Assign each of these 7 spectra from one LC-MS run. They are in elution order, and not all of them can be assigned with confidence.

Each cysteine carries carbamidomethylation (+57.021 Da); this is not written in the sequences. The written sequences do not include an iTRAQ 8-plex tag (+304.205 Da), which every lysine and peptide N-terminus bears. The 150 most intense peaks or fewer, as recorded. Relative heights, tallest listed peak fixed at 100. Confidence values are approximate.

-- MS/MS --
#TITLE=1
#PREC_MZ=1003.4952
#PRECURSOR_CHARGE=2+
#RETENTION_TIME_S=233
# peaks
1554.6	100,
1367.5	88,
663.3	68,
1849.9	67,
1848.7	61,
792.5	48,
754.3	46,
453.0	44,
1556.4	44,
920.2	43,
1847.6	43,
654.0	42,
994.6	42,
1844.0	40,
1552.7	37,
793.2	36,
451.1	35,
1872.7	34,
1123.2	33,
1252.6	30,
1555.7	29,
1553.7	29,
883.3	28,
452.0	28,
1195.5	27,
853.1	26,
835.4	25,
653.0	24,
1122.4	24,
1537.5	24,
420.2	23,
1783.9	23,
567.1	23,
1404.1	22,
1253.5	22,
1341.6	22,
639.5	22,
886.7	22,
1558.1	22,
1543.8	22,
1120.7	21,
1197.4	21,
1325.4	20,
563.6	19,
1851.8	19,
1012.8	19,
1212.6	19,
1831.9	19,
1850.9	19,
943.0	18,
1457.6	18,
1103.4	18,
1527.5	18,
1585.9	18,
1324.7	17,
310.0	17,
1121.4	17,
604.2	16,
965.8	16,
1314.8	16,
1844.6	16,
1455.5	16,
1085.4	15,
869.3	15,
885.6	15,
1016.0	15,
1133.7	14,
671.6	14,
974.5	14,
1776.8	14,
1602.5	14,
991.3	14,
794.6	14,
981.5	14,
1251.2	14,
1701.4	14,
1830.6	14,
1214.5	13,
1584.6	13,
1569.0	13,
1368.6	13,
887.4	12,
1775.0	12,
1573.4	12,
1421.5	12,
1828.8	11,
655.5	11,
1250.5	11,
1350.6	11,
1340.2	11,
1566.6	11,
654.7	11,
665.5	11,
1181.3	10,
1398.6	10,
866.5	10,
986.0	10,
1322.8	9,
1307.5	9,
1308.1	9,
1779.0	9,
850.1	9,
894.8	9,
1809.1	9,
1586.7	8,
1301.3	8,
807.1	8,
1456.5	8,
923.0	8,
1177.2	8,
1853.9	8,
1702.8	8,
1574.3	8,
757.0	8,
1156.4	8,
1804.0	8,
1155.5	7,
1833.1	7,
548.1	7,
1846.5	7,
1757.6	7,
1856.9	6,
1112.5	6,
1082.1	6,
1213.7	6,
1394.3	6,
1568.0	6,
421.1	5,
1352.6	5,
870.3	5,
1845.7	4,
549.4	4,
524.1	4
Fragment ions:
451.1	y1 +K
754.3	y4 +TSD
883.3	y5 +E
1455.5	y10
420.2	b1 +D
663.3	b3 +QD
920.2	b5 +EQ
991.3	b6 +A
1350.6	b9 +EET
1552.7	b11 +SD
1566.6	y11-17
1103.4	b7-17
792.5	y11^2 or b4
421.1	b1 13C
1456.5	y10 13C
1553.7	b11 13C
Leading candidate: DQDEQAEETSDK picked at isotope +3 (prob. 0.99)
Observed mass: 2004.976 Da (M+3 peak)

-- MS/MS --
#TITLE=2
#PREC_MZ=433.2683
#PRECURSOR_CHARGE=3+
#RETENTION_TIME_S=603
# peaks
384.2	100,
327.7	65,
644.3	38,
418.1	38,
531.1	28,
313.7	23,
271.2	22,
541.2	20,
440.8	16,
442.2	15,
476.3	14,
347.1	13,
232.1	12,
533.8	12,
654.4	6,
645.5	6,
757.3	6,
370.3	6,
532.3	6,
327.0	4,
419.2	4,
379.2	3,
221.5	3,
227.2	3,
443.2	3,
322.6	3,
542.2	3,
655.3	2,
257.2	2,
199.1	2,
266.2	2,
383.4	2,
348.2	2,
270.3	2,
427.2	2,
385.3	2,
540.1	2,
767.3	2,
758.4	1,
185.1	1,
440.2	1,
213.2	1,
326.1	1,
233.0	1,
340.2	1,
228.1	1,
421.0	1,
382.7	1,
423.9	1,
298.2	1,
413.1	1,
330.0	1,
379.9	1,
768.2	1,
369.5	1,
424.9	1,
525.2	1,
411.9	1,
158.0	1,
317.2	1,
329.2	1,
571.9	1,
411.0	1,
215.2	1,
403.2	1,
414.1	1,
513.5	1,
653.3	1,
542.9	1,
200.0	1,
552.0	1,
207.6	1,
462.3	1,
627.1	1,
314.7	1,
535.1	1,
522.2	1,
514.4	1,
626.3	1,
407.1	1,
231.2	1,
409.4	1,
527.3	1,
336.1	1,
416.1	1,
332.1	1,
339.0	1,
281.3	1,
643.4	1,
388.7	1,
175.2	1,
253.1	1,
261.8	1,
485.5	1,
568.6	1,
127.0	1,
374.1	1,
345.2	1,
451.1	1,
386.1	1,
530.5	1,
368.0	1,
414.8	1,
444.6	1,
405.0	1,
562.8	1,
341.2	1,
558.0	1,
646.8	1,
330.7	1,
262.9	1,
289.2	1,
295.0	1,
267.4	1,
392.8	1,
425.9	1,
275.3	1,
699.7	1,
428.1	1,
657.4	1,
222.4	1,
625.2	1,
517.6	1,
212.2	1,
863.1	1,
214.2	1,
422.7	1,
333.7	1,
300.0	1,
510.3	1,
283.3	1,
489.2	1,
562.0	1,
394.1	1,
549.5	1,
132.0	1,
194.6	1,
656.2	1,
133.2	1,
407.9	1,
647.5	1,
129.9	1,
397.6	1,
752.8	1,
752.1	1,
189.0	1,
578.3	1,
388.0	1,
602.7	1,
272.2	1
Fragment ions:
232.1	y2 +GR
347.1	y3 +N(deam)
418.1	y4 +A
531.1	y5 +L
644.3	y6 +L
322.6	y6^2
757.3	y7 +I
379.2	y7^2
442.2	b1 +H
221.5	b1^2
541.2	b2 +V
271.2	b2^2
654.4	b3 +I
327.7	b3^2
384.2	b4^2 +L
440.8	b5^2 +L
476.3	b6^2 +A
533.8	b7^2 +N(deam)
257.2	y5-18^2
313.7	y6-18^2
370.3	y7-18^2
419.2	y4 13C
443.2	b1 13C
532.3	y5 13C
542.2	b2 13C
655.3	b3 13C
758.4	y7 13C
Leading candidate: HVILLAN(deam)GR (prob. 0.99)
Precursor mass error: +0.8 ppm
Observed mass: 1296.783 Da

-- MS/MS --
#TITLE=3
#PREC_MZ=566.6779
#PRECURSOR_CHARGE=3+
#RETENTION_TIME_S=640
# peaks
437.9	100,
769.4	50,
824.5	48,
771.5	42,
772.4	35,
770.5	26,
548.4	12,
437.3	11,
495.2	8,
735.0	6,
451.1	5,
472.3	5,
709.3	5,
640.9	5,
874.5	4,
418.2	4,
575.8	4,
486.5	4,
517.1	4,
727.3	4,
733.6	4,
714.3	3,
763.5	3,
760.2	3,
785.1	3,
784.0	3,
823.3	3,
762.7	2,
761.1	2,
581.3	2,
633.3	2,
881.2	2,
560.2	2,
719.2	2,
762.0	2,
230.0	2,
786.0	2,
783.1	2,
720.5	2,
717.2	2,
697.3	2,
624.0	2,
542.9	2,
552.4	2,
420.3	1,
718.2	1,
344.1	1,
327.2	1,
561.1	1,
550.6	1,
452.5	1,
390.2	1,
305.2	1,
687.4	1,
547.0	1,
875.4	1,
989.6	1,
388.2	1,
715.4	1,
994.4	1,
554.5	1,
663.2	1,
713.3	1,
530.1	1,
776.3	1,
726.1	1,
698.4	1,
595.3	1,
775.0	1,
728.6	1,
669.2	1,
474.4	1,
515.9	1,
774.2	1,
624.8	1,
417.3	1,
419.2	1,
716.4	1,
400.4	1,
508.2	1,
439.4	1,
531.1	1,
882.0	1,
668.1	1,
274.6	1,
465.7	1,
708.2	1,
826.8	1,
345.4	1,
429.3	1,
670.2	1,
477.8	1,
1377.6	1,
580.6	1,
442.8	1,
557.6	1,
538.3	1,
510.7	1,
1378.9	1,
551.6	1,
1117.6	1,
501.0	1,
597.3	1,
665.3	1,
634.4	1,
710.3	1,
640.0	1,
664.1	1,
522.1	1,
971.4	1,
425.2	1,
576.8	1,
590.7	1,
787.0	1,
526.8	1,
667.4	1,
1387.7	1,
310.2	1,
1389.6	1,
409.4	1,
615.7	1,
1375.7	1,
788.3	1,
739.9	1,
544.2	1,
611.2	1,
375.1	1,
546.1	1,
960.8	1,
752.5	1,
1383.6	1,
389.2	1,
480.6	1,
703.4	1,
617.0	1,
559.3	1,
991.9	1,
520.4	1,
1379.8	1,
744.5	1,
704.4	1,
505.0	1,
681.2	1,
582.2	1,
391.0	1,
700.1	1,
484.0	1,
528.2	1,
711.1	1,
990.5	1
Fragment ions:
451.1	y1 +K
548.4	y2 +P
874.5	y5 +GIR
437.9	y5^2
495.2	y6^2 +N(deam)
640.9	y8^2 +YQ
418.2	b1 +L
581.3	b2 +Y
709.3	b3 +Q
824.5	b4 +N(deam)
575.8	b7^2 +GIR
419.2	b1 13C
582.2	b2 13C
710.3	b3 13C
875.4	y5 13C
Leading candidate: LYQN(deam)GIRPK (prob. 0.99)
Precursor mass error: +1.9 ppm
Observed mass: 1697.012 Da

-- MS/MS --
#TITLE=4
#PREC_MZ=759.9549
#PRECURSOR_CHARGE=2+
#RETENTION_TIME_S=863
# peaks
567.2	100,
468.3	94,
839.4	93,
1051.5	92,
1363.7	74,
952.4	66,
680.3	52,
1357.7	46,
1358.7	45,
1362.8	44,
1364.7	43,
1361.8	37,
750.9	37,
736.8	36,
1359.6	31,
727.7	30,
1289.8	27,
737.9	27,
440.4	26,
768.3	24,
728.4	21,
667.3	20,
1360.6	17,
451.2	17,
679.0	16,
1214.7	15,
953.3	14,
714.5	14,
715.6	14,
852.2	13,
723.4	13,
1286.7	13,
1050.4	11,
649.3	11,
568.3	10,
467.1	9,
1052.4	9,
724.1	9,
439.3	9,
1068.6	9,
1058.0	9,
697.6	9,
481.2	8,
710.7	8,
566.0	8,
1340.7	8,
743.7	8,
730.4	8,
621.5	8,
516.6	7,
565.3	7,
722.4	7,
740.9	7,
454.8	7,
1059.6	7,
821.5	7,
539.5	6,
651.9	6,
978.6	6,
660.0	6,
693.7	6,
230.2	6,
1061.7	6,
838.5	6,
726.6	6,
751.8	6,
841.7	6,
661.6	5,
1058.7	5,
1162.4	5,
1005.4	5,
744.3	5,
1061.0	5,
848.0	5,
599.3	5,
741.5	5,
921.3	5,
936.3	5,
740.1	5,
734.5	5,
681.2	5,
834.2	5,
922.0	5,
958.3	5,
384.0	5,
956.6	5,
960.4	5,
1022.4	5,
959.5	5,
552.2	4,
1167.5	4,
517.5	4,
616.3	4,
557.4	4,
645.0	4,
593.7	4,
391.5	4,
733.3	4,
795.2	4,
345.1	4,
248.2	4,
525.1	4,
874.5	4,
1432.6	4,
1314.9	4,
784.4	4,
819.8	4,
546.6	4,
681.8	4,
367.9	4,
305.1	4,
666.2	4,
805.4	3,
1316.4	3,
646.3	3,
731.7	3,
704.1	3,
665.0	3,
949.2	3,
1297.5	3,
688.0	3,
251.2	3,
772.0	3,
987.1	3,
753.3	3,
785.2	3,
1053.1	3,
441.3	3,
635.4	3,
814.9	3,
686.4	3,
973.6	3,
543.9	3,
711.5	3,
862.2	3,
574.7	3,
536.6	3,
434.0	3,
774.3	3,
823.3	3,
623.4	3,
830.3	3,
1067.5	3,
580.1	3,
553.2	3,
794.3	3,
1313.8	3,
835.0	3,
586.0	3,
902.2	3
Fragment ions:
451.2	y1 +K
552.2	y2 +T
667.3	y3 +S(fo)
768.3	y4 +T
839.4	y5 +A
952.4	y6 +I
1051.5	y7 +V
468.3	b1 +Y
567.2	b2 +V
680.3	b3 +I
1068.6	b7
649.3	y3-18
1050.4	b7-18
723.4	a4
750.9	prec-18^2
568.3	b2 13C
681.2	b3 13C
953.3	y6 13C
1052.4	y7 13C
Leading candidate: YVIATS(fo)TK (prob. 0.75) / YVIATST(fo)K (prob. 0.10)
The fragments leave the site open.
Observed mass: 1517.895 Da

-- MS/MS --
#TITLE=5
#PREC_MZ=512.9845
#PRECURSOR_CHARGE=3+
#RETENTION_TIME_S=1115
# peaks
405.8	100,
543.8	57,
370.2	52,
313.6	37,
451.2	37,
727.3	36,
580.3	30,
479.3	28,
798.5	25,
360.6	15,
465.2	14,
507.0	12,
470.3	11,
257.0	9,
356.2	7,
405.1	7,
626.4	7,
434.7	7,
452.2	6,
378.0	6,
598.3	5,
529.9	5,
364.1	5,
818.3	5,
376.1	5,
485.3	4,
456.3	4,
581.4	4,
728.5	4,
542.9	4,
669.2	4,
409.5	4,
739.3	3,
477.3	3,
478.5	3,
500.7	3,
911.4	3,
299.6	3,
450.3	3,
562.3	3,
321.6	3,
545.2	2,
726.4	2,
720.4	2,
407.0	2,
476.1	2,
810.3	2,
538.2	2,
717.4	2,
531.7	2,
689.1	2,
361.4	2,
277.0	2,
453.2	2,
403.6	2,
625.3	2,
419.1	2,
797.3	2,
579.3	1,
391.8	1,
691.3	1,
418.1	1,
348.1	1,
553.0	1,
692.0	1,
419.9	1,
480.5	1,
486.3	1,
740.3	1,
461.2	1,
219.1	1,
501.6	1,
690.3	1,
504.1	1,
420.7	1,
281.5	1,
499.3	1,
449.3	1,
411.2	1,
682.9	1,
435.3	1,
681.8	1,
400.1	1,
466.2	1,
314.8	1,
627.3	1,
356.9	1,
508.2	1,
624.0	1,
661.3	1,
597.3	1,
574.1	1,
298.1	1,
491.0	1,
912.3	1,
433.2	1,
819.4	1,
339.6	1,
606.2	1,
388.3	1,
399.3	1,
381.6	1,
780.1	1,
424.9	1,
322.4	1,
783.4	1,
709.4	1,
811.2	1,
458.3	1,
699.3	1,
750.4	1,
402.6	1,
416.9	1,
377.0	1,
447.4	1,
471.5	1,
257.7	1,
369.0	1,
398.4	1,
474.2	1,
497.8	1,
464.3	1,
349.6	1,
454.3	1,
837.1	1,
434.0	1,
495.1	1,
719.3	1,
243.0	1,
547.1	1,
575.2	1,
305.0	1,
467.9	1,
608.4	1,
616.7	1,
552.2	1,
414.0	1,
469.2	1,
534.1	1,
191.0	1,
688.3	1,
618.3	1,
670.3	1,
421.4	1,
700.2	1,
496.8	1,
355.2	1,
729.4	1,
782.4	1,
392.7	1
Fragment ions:
451.2	y1 +K
580.3	y2 +E
727.3	y3 +F
364.1	y3^2
798.5	y4 +A
911.4	y5 +L
456.3	y5^2
376.1	b1 +A
257.0	b2^2 +H
626.4	b3 +L
313.6	b3^2
739.3	b4 +L
370.2	b4^2
810.3	b5 +A
405.8	b5^2
479.3	b6^2 +F
543.8	b7^2 +E
562.3	y2-18
470.3	b6-18^2
485.3	a2
598.3	a3
507.0	prec-18^3
377.0	b1 13C
452.2	y1 13C
627.3	b3 13C
728.5	y3 13C
740.3	b4 13C
811.2	b5 13C
912.3	y5 13C
Leading candidate: AHLLAFEK (prob. 0.99)
Precursor mass error: +2.0 ppm
Observed mass: 1535.932 Da

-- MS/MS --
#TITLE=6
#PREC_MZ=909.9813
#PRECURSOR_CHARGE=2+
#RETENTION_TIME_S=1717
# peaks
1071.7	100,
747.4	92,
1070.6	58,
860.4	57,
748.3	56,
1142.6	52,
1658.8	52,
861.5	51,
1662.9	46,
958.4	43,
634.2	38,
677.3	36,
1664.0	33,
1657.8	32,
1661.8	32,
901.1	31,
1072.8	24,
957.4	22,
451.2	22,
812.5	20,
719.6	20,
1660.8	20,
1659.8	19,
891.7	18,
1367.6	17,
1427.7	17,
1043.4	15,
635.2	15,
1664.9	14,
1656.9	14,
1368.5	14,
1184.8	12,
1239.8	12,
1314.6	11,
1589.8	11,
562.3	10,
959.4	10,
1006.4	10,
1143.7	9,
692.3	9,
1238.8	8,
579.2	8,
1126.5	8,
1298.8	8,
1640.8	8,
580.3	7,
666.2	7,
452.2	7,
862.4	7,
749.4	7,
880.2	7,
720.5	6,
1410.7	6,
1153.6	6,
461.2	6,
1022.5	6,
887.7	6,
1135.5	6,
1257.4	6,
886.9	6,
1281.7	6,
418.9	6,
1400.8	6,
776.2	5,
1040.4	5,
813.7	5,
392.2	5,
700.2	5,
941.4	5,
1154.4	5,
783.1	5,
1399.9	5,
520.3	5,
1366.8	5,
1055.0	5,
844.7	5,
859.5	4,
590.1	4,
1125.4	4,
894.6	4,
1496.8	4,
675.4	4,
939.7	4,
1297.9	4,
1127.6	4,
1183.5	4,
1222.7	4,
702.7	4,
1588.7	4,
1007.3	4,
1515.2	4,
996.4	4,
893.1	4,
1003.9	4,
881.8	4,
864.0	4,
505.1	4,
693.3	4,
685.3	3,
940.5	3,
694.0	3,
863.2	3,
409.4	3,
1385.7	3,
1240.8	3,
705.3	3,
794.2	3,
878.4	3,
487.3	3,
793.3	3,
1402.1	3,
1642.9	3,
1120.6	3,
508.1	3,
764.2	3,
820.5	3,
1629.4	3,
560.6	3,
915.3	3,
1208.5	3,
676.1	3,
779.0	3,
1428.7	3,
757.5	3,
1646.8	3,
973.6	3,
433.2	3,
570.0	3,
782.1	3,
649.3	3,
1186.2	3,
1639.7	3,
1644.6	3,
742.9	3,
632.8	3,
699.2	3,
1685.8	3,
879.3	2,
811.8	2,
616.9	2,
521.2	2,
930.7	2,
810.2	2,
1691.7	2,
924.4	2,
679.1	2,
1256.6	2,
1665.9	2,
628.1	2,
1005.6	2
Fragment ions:
666.2	y5
1043.4	y8 +YTI
1142.6	y9 +V
1314.6	y11 +GD
1427.7	y12 +L
562.3	b3 +SLG
677.3	b4 +D
1153.6	b8
1281.7	b9 +Q
487.3	b2-18
1022.5	b7-18
901.1	prec-18^2
1143.7	y9 13C
1154.4	b8 13C
1428.7	y12 13C
Leading candidate: SLGDVYTIQESFR (prob. 0.90)
Precursor mass error: +0.8 ppm
Observed mass: 1817.948 Da

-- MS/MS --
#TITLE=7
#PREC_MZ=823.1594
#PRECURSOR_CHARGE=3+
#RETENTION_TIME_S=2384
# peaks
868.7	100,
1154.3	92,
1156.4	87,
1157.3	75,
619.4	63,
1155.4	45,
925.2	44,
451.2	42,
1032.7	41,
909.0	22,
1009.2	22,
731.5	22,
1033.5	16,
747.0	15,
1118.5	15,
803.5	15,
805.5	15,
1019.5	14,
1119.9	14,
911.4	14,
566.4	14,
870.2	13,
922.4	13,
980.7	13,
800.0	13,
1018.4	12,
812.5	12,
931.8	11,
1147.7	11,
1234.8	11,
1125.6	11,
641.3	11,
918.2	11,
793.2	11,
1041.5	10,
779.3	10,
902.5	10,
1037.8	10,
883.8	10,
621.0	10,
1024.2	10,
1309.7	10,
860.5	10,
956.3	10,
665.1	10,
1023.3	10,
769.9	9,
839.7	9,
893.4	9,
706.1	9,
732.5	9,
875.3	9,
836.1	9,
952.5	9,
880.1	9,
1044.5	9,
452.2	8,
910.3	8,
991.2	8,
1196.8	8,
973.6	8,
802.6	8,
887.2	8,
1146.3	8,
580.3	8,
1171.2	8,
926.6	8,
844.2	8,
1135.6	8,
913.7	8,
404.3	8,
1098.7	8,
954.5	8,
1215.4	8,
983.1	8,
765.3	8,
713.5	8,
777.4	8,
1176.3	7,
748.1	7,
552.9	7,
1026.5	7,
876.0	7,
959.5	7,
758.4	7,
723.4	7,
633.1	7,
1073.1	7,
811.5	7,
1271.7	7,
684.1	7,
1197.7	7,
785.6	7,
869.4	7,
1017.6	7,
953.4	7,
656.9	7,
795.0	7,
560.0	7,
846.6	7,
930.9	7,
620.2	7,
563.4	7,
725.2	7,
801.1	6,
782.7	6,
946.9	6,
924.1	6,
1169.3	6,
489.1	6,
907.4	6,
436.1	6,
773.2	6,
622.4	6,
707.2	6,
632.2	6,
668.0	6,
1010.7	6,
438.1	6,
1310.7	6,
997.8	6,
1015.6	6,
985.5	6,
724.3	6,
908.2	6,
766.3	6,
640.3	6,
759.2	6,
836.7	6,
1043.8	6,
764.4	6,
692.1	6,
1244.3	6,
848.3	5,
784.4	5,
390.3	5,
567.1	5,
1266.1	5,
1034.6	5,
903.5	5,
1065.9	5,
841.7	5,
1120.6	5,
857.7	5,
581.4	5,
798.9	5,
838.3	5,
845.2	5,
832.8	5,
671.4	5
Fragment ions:
451.2	y1 +K
619.4	y3 +PA
1125.6	y7
1196.8	y8 +A
1309.7	y9 +I
812.5	y12^2 +QSV
1032.7	y16^2
404.3	b1 +V
731.5	b4 +VEV
1271.7	b9
868.7	b13^2
925.2	b14^2 +I
973.6	b15^2 +P
1009.2	b16^2 +A
452.2	y1 13C
620.2	y3 13C
1197.7	y8 13C
1310.7	y9 13C
Leading candidate: VVEVLQSVIAELEIPAK and a sodium ion in place of a proton (+21.982 Da), position not fixed by the fragments (prob. 0.90)
Observed mass: 2466.456 Da

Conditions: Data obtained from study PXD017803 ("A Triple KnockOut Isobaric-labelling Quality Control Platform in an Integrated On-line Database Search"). The sample was taken from Saccharomyces cerevisiae. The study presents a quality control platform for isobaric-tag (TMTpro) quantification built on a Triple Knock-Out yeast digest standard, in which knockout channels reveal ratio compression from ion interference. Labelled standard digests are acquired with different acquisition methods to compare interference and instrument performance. Proteolysis: trypsin. MS2 fragmentation method: CID. Fragment tolerance: 0.5 m/z.